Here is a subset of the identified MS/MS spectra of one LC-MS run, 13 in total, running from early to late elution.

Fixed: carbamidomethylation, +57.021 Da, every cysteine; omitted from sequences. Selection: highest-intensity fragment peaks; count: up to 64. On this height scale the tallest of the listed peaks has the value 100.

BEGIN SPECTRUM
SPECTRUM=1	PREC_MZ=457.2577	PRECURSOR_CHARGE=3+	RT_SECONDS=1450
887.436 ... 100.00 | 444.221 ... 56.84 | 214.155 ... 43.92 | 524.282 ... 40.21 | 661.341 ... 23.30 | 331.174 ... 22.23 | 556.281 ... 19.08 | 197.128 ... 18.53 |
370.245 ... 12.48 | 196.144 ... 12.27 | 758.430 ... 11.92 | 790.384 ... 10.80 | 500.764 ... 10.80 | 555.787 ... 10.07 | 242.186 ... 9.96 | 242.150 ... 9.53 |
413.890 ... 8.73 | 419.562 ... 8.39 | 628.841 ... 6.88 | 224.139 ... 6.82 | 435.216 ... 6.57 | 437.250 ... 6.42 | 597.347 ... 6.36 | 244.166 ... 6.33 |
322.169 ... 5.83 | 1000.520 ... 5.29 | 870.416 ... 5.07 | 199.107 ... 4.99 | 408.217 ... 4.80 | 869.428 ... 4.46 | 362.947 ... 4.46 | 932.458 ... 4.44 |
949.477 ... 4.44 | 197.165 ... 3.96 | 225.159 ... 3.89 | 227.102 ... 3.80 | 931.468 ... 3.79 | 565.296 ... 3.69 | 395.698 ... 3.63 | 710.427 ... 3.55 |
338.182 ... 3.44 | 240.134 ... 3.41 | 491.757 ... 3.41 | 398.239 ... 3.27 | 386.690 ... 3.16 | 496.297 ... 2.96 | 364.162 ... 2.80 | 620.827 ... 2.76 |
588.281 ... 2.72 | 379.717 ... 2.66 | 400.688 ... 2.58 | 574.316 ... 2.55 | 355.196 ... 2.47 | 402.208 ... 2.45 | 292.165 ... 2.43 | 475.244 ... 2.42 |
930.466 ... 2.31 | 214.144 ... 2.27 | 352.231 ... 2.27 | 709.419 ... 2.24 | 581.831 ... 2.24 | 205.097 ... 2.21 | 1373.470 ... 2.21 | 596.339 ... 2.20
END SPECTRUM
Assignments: {"y(2)": 338.182, "y(3)": 437.250, "y(4)": 524.282, "y(5)": 661.341, "y(5)++": 331.174, "y(6)": 790.384, "y(6)++": 395.698, "y(7)": 887.436, "y(7)++": 444.221, "y(8)": 1000.520, "y(8)++": 500.764, "y(10)++": 628.841, "y(10)+++": 419.562, "b(2)": 242.186, "b(3)": 370.245, "b(6)": 709.419, "y(5)-H2O++": 322.169, "y(6)-H2O++": 386.690, "y(7)-H2O": 869.428, "y(7)-NH3": 870.416, "y(7)-H2O++": 435.216, "y(8)-H2O++": 491.757, "y(9)-H2O++": 555.787, "y(9)-NH3++": 556.281, "b(2)-NH3": 225.159, "b(3)-H2O": 352.231, "internal PE-CO": 199.107, "internal QI-CO": 214.155, "internal PE": 227.102, "internal QI": 242.150, "internal PEH": 364.162}
Potential peptides:
- LKQIPEHSVYR: 0.99

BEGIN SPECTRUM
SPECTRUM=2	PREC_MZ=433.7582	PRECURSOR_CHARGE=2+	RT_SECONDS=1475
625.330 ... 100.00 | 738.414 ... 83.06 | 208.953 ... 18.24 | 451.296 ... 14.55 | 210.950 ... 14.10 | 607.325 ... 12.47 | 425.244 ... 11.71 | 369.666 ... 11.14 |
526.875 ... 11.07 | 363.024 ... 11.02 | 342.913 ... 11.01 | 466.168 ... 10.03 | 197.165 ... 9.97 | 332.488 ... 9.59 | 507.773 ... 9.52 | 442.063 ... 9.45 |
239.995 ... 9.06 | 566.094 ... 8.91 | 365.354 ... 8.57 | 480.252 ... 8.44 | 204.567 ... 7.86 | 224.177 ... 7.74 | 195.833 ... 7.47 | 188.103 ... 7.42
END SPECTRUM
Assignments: {"y(5)": 625.330, "y(6)": 738.414, "y(5)-H2O": 607.325, "b(2)-H2O": 224.177, "prec-NH3++": 425.244}
Potential peptides:
- KLSSYIR: 0.85

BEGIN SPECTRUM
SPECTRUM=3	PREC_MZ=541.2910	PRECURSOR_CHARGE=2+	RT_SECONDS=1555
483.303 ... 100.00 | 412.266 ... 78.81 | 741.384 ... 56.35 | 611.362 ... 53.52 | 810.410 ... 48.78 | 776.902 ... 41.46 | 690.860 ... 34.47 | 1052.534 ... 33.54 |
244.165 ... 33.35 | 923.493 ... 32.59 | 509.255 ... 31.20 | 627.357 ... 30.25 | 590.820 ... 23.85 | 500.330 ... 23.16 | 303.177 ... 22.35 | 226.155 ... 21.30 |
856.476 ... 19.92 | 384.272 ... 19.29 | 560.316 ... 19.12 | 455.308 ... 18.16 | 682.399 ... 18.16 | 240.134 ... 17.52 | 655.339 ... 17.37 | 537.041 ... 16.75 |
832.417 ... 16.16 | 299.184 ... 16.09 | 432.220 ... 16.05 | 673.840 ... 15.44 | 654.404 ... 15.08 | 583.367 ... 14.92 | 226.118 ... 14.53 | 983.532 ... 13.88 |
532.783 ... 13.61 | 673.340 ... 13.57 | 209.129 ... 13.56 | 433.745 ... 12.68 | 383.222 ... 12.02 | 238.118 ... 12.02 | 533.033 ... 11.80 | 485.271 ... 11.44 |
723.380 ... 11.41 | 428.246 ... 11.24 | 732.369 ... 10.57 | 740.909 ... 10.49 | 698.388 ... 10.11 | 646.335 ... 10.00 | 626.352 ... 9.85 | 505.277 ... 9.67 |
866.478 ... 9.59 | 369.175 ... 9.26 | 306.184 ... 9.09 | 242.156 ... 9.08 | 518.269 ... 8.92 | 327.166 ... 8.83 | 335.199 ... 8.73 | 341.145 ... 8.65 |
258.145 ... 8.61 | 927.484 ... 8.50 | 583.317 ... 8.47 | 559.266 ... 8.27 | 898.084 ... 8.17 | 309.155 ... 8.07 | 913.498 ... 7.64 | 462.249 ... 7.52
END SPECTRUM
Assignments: {"y(2)": 303.177, "y(6)": 627.357, "y(7)": 698.388, "y(9)": 866.478, "y(9)++": 433.745}
Potential peptides:
- AGSPAAPGLGQR: 0.90

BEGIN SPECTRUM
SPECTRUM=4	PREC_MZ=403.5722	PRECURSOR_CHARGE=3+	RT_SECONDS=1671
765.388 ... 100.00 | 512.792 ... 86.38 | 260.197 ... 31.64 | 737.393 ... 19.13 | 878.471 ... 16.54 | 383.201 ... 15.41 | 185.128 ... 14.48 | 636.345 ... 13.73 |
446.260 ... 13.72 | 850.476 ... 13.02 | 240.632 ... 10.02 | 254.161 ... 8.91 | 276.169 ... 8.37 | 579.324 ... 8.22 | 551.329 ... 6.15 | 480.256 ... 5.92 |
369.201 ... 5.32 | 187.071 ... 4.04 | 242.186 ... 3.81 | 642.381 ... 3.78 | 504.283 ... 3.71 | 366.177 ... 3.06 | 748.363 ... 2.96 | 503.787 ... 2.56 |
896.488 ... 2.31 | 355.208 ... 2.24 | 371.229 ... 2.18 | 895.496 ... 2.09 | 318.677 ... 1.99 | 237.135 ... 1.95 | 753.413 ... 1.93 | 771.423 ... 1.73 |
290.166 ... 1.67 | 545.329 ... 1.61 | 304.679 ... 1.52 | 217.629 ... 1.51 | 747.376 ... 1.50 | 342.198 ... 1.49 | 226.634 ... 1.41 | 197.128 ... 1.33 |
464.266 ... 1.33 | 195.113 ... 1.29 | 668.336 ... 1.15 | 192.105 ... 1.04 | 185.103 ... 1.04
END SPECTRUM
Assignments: {"y(2)": 260.197, "y(4)": 446.260, "y(5)": 545.329, "y(6)": 642.381, "y(7)": 771.423, "y(8)++": 464.266, "y(9)++": 512.792, "y(9)+++": 342.198, "b(2)": 185.128, "y(2)-H2O": 242.186, "y(3)-H2O": 371.229, "y(7)-H2O": 753.413, "y(9)-H2O++": 503.787, "y(9)-NH3++": 504.283, "internal PRE": 383.201, "internal PREP": 480.256, "internal PREPV": 579.324, "internal PREPVG": 636.345}
Potential peptides:
- AIPREPVGEIK: 0.99

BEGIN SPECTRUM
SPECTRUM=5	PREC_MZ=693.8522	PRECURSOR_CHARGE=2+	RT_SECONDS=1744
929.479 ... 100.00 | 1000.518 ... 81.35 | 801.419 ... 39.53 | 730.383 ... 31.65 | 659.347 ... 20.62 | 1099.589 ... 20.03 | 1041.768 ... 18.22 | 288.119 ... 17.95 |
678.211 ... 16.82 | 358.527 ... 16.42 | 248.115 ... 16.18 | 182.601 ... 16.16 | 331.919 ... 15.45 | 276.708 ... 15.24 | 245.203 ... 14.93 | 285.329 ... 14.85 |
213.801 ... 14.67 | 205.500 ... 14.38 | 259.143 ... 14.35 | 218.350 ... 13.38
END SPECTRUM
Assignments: {"y(6)": 659.347, "y(7)": 730.383, "y(8)": 801.419, "y(10)": 929.479, "y(11)": 1000.518, "y(12)": 1099.589, "b(3)": 288.119}
Potential peptides:
- SAEVAGAAAAAENVR: 0.90

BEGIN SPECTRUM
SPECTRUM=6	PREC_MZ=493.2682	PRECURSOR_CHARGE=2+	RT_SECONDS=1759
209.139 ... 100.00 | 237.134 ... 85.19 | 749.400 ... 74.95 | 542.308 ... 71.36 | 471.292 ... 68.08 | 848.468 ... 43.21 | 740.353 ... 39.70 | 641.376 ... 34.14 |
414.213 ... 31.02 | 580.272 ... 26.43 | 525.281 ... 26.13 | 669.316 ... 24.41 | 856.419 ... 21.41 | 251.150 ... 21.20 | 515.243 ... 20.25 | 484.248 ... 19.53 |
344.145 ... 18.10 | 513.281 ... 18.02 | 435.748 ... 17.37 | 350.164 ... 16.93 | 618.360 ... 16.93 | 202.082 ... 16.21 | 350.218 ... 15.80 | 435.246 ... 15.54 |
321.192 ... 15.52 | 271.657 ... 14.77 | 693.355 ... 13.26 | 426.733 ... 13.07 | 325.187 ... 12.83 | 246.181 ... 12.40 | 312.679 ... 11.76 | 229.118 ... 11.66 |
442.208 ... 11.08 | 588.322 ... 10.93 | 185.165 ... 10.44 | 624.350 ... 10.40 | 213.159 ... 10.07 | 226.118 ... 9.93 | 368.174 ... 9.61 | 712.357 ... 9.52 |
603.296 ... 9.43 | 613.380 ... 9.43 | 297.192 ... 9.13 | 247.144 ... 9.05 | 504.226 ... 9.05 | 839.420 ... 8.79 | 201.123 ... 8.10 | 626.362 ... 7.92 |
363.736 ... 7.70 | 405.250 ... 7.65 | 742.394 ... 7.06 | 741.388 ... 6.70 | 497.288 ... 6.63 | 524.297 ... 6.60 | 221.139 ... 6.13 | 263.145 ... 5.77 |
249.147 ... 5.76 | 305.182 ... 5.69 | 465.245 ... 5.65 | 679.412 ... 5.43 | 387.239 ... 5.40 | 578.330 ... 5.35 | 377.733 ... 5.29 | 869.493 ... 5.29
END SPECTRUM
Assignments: {"y(2)": 246.181, "y(5)": 471.292, "y(6)": 618.360, "y(7)": 749.400, "y(8)": 848.468, "b(2)": 237.134, "b(3)": 368.174, "b(4)": 515.243, "b(6)": 669.316, "b(7)": 740.353, "b(8)": 839.420, "b(3)-H2O": 350.164, "a(2)": 209.139, "a(7)": 712.357, "internal PGA": 226.118, "internal PGAV": 325.187}
Potential peptides:
- HVMFPGAVK: 0.99

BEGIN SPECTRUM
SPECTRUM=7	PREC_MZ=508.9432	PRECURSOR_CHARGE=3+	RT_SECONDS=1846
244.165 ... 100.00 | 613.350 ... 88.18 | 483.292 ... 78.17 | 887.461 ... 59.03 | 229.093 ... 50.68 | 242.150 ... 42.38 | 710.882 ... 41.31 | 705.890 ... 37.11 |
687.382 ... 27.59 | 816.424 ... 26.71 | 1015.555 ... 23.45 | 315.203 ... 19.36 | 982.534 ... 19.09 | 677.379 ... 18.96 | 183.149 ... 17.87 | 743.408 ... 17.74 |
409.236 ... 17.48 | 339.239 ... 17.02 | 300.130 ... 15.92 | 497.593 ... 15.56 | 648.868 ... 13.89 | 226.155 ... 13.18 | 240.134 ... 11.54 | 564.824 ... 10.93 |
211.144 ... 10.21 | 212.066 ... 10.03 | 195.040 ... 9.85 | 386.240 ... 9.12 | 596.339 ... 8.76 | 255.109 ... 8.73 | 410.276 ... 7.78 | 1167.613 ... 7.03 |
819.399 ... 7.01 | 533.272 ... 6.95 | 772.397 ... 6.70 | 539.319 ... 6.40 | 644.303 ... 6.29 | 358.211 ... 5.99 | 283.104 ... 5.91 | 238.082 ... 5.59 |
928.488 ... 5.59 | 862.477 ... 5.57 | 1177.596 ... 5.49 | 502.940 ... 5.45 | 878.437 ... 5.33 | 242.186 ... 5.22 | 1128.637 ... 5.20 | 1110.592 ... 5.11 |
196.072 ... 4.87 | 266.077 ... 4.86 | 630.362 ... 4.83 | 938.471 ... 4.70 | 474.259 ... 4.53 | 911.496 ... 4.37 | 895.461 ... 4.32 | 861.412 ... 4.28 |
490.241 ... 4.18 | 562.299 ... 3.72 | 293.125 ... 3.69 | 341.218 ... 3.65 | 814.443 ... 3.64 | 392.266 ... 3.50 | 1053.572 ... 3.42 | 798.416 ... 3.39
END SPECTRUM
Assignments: {"y(2)": 244.165, "y(3)": 315.203, "y(4)": 386.240, "y(5)": 483.292, "y(5)++": 242.150, "y(6)": 630.362, "y(7)": 687.382, "y(8)": 816.424, "y(9)": 887.461, "y(10)": 1015.555, "y(11)": 1128.637, "y(11)++": 564.824, "y(12)++": 613.350, "y(13)++": 648.868, "y(14)++": 677.379, "y(15)++": 705.890, "b(3)": 229.093, "b(4)": 300.130, "b(10)": 895.461, "y(2)-H2O": 226.155, "y(8)-H2O": 798.416, "b(3)-NH3": 212.066, "b(4)-NH3": 283.104, "b(10)-NH3": 878.437, "prec-H2O+++": 502.940, "internal PL-CO": 183.149, "internal PL": 211.144, "internal PAA": 240.134, "internal LK": 242.186, "internal PLK": 339.239, "internal APLK": 410.276, "internal PLKAE": 539.319, "internal PLKAEG": 596.339}
Potential peptides:
- NGGAPLKAEGFPAAPK: 0.99

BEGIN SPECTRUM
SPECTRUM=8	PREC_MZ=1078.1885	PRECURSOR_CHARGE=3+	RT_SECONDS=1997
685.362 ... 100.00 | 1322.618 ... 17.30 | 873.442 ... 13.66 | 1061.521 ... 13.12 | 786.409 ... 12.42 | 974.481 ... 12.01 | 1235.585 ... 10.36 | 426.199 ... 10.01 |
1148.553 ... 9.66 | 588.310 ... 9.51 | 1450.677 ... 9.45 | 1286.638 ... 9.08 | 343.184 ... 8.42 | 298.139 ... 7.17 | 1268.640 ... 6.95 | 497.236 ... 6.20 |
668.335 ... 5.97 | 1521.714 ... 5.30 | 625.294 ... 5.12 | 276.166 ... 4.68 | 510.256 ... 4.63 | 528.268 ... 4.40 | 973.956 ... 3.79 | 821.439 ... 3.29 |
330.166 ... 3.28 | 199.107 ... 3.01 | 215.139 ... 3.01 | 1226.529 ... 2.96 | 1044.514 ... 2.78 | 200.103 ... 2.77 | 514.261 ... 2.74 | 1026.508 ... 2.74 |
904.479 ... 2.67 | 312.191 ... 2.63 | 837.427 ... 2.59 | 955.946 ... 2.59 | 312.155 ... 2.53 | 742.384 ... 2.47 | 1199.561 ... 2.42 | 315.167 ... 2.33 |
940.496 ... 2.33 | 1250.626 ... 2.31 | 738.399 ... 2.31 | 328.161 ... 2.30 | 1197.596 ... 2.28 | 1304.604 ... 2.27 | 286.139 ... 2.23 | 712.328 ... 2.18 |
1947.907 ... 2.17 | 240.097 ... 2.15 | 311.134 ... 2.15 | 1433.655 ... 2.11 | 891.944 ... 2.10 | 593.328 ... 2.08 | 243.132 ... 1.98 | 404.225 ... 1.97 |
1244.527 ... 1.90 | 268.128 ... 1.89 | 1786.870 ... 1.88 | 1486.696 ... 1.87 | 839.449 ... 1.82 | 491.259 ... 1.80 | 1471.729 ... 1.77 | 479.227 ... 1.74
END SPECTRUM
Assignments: {"y(2)": 276.166, "y(3)": 404.225, "y(4)": 491.259, "y(5)": 588.310, "y(6)": 685.362, "y(6)++": 343.184, "y(7)": 786.409, "y(8)": 873.442, "y(9)": 974.481, "y(10)": 1061.521, "y(11)": 1148.553, "y(12)": 1235.585, "y(13)": 1322.618, "y(14)": 1450.677, "y(15)": 1521.714, "y(19)++": 973.956, "b(2)": 243.132, "b(3)": 330.166, "b(5)": 528.268, "b(7)": 738.399, "b(8)": 839.449, "b(9)": 940.496, "b(13)": 1286.638, "y(6)-NH3": 668.335, "y(14)-NH3": 1433.655, "y(30)-H2O++": 1486.696, "b(3)-H2O": 312.155, "b(5)-H2O": 510.256, "b(8)-H2O": 821.439, "b(12)-H2O": 1197.596, "b(13)-H2O": 1268.640, "a(2)": 215.139, "internal PT": 199.107, "internal QA": 200.103, "internal SPT-H2O": 268.128, "internal SPT": 286.139, "internal PAE": 298.139, "internal TPL": 312.191, "internal QAQ": 328.161, "internal PAEQ": 426.199, "internal PAEQA": 497.236, "internal PAEQAQ": 625.294}
Potential peptides:
- EISPTPLTTSTSAPAEQAQSSSSTSTPPSQTR: 0.99

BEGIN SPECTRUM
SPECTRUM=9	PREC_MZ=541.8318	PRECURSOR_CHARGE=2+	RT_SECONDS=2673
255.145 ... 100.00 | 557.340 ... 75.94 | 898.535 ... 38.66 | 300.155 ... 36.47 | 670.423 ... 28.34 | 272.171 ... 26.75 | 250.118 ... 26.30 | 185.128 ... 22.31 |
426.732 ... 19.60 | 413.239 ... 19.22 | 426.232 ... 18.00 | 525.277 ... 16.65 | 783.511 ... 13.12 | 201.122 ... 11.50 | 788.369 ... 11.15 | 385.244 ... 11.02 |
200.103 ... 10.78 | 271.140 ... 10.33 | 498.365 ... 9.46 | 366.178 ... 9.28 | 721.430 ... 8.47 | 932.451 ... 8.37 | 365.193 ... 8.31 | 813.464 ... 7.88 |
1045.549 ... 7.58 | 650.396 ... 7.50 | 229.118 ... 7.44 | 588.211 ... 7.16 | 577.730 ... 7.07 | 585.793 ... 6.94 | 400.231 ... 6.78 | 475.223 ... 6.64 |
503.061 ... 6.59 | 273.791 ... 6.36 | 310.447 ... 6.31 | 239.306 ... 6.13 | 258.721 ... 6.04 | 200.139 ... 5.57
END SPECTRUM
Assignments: {"y(5)": 557.340, "y(6)": 670.423, "y(7)": 783.511, "y(8)": 898.535, "b(2)": 185.128, "b(3)": 300.155, "b(4)": 413.239, "a(4)": 385.244}
Potential peptides:
- ALDILPLTAR: 0.90

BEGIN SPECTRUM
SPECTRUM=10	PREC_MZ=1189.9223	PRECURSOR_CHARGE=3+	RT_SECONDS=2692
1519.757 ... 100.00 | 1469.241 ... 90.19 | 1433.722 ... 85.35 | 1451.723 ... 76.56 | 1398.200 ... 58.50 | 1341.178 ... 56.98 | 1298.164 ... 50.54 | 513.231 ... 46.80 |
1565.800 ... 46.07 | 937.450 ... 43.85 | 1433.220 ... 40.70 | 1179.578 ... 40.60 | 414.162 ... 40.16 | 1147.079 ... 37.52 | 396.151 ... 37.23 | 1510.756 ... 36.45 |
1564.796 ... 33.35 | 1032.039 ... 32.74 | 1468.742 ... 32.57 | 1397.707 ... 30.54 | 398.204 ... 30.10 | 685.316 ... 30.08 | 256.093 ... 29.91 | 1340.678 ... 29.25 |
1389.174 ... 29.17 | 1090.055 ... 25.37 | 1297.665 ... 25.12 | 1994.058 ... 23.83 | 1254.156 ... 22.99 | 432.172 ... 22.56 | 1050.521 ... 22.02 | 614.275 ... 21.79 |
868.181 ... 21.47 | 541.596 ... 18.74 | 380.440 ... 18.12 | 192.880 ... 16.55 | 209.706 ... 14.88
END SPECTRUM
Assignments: {"y(9)": 937.450, "y(10)": 1050.521, "y(11)": 1179.578, "y(14)": 1451.723, "y(15)": 1564.796, "y(21)++": 1032.039, "y(27)++": 1340.678, "y(28)++": 1397.707, "y(29)++": 1433.220, "y(30)++": 1468.742, "b(5)": 432.172, "y(14)-H2O": 1433.722, "y(28)-NH3++": 1389.174, "y(31)-NH3++": 1510.756, "b(3)-H2O": 256.093, "b(5)-H2O": 414.162, "b(6)-H2O": 513.231, "b(7)-H2O": 614.275, "b(8)-H2O": 685.316, "y(27)++ 13C": 1341.178, "y(28)++ 13C": 1398.200, "y(30)++ 13C": 1469.241, "y(15) 13C": 1565.800}
Potential peptides:
- DGTGTVTAANSSTLNDGASALVLGSKEIAQQYGAGSR: 0.90

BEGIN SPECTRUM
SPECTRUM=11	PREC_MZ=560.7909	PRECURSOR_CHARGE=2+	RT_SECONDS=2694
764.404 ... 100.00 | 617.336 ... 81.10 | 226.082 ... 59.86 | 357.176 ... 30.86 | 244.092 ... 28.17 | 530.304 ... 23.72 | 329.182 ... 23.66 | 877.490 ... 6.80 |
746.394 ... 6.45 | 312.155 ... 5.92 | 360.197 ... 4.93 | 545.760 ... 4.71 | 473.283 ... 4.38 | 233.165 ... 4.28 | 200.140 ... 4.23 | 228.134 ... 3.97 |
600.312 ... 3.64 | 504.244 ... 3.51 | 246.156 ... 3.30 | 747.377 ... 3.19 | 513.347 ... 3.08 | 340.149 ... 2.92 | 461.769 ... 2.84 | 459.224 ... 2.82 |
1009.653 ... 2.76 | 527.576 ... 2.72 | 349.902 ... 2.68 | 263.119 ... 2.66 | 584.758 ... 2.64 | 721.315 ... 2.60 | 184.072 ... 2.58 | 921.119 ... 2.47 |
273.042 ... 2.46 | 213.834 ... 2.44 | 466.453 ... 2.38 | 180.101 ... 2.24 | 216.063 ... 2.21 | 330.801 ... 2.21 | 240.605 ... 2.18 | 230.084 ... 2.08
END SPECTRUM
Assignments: {"y(2)": 246.156, "y(3)": 360.197, "y(4)": 473.283, "y(5)": 530.304, "y(6)": 617.336, "y(7)": 764.404, "y(8)": 877.490, "b(2)": 244.092, "b(3)": 357.176, "b(4)": 504.244, "y(6)-NH3": 600.312, "y(7)-H2O": 746.394, "y(7)-NH3": 747.377, "b(2)-H2O": 226.082, "b(3)-NH3": 340.149, "a(3)": 329.182, "internal NL-CO": 200.140, "internal NL": 228.134}
Potential peptides:
- [+42.0106]-SNLFSGINAR: 0.99

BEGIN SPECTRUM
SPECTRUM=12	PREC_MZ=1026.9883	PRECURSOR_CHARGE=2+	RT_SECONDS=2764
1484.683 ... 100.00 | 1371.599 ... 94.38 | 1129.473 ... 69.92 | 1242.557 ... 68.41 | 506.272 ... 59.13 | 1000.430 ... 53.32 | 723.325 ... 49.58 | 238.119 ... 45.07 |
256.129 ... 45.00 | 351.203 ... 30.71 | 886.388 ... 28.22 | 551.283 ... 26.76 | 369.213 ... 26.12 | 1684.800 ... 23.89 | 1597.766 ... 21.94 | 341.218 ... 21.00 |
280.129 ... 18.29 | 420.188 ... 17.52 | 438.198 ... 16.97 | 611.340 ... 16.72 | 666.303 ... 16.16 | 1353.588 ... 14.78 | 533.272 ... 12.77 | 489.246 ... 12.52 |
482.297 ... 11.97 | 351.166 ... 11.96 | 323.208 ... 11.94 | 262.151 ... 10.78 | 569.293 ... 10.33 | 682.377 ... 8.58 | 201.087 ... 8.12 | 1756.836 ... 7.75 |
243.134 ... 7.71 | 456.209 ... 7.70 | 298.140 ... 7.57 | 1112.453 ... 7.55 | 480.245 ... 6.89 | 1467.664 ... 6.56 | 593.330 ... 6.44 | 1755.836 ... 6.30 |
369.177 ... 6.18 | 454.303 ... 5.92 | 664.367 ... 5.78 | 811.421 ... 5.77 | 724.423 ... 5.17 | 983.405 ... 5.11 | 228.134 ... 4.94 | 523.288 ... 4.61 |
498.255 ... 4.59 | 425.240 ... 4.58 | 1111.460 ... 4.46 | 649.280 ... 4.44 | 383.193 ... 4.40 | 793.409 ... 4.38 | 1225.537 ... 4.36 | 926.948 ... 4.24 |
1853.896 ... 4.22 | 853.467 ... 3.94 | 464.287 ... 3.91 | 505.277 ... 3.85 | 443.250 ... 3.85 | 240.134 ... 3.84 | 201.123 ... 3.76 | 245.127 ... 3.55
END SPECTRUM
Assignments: {"y(2)": 262.151, "y(4)": 506.272, "y(5)": 666.303, "y(6)": 723.325, "y(7)": 886.388, "y(8)": 1000.430, "y(9)": 1129.473, "y(10)": 1242.557, "y(11)": 1371.599, "y(12)": 1484.683, "y(13)": 1597.766, "y(14)": 1684.800, "y(15)": 1755.836, "y(16)++": 926.948, "b(2)": 201.087, "b(3)": 298.140, "b(4)": 369.177, "b(5)": 456.209, "b(6)": 569.293, "b(7)": 682.377, "b(8)": 811.421, "y(2)-NH3": 245.127, "y(4)-NH3": 489.246, "y(5)-NH3": 649.280, "y(8)-NH3": 983.405, "y(9)-H2O": 1111.460, "y(9)-NH3": 1112.453, "y(10)-NH3": 1225.537, "y(11)-H2O": 1353.588, "y(12)-NH3": 1467.664, "b(3)-H2O": 280.129, "b(4)-H2O": 351.166, "b(5)-H2O": 438.198, "b(6)-H2O": 551.283, "b(7)-H2O": 664.367, "b(8)-H2O": 793.409, "internal SI": 201.123, "internal PAS-H2O": 238.119, "internal APA": 240.134, "internal IE": 243.134, "internal PAS": 256.129, "internal PASI": 369.213, "internal SIIE": 443.250, "internal PASII": 482.297, "internal PASIIE": 611.340, "y(15) 13C": 1756.836}
Potential peptides:
- EAPASIIELENYGCPFSR: 0.99

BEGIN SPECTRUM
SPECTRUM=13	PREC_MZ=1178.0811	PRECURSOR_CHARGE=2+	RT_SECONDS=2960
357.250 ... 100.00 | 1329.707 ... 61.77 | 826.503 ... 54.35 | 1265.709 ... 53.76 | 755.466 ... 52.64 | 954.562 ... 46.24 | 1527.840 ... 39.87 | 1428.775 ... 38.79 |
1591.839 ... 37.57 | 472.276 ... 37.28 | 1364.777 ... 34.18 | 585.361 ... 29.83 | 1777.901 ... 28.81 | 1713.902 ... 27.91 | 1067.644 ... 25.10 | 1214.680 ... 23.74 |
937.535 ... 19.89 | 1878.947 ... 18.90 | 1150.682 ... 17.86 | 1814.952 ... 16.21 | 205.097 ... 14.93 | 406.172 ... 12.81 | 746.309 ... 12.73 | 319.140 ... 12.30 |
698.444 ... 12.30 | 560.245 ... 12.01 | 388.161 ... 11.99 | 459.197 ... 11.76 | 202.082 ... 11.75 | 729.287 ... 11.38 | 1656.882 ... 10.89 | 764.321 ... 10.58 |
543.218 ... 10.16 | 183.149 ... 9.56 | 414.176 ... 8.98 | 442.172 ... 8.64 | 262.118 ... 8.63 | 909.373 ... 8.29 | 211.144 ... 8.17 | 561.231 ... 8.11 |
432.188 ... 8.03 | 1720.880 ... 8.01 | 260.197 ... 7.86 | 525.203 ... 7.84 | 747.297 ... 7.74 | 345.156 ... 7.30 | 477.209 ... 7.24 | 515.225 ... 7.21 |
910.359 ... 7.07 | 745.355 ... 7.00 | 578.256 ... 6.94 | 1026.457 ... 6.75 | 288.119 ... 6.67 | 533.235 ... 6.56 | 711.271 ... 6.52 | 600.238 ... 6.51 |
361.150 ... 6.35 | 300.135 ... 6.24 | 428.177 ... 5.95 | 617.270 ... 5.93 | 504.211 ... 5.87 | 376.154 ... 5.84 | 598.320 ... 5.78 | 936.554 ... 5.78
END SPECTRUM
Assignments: {"y(2)": 260.197, "y(3)": 357.250, "y(4)": 472.276, "y(5)": 585.361, "y(6)": 698.444, "y(7)": 755.466, "y(8)": 826.503, "y(9)": 954.562, "y(10)": 1067.644, "y(11)": 1214.680, "y(12)": 1329.707, "y(13)": 1428.775, "y(14)": 1591.839, "y(15)": 1720.880, "y(16)": 1777.901, "y(17)": 1878.947, "b(2)": 205.097, "b(3)": 319.140, "b(4)": 406.172, "b(5)": 477.209, "b(6)": 578.256, "b(8)": 764.321, "b(10)": 1026.457, "y(9)-H2O": 936.554, "y(9)-NH3": 937.535, "y(11)-CH4SO": 1150.682, "y(12)-CH4SO": 1265.709, "y(13)-CH4SO": 1364.777, "y(14)-CH4SO": 1527.840, "y(15)-CH4SO": 1656.882, "y(16)-CH4SO": 1713.902, "y(17)-CH4SO": 1814.952, "b(4)-H2O": 388.161, "b(5)-H2O": 459.197, "b(6)-H2O": 560.245, "b(6)-NH3": 561.231, "b(7)-H2O": 617.270, "b(8)-H2O": 746.309, "b(8)-NH3": 747.297, "b(9)-H2O": 909.373, "b(9)-NH3": 910.359, "internal PL-CO": 183.149, "internal NS": 202.082, "internal PL": 211.144, "internal FN": 262.118, "internal TGE": 288.119, "internal DM[+15.9949]I": 376.154, "internal DM[+15.9949]IQ": 504.211, "internal YVDM[+15.9949]": 525.203}
Potential peptides:
- GFNSATGEYVDM[+15.9949]IQAGILDPLK: 0.99

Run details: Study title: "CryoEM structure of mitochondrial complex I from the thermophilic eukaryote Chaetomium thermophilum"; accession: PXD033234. This sample is of Thermochaetoides thermophila origin. The protease here was trypsin. Fragment spectra were generated by HCD and measured on Orbitrap Fusion Lumos.